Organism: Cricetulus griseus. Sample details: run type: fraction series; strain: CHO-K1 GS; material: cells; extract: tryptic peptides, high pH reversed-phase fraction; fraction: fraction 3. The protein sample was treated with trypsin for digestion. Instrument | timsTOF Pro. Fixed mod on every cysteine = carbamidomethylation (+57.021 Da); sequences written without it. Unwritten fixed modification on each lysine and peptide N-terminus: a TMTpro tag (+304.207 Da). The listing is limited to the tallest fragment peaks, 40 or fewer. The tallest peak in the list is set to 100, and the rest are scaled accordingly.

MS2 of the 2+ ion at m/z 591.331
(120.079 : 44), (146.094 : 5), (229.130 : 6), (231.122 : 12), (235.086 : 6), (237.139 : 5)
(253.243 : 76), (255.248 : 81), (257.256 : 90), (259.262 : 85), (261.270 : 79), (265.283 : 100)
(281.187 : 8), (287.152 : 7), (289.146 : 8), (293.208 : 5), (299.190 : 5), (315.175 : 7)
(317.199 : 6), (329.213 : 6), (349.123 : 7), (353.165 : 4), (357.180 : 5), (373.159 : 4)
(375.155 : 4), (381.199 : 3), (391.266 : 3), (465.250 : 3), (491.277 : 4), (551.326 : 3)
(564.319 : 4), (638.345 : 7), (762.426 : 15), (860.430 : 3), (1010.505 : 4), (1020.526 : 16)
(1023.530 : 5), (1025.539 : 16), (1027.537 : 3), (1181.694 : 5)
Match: DAFQQIR
Estimated confidence: 0.90
Modified residues: only the fixed ones
Elemental formula: C46[13C]7H85N13[15N]2O15
Intensity explained: 9%
Backbone bonds with an ion: 3 of 6
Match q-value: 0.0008
Observed mass: 1180.647 Da
Order not fixed by the main ion series: Q4-R7
Peak assignments: 120.08 imm F | 491.28 b2 | 638.35 b3 | 762.43 y6